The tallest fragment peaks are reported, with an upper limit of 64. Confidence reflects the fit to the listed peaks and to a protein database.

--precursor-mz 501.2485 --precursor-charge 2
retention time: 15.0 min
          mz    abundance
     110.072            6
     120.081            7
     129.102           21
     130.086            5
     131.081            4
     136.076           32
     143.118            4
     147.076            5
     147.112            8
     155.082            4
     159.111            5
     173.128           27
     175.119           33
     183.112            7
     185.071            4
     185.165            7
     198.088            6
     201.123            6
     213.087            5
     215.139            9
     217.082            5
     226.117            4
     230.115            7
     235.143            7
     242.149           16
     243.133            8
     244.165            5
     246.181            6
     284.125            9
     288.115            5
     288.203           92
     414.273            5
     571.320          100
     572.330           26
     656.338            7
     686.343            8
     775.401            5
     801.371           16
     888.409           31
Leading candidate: ISDDPADIR
Conf.: firm, 99%
Molecular formula: C41H68N12O17 | Explained intensity: 59% | Bonds covered: 6 of 8 | Observed mass: 1000.482 Da
Peaks accounted for: 571.32 (y5+), 288.20 (y2+), 175.12 (y1+), 888.41 (y8+), 173.13 (a2+), 801.37 (y7+), 284.13 (DPA internal), 686.34 (y6+), 183.11 (b2-H2O+), 201.12 (b2+), 213.09 (DP internal)

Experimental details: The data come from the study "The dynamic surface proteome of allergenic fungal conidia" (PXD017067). The protein sample was treated with trypsin for digestion. Instrument of acquisition: Q Exactive.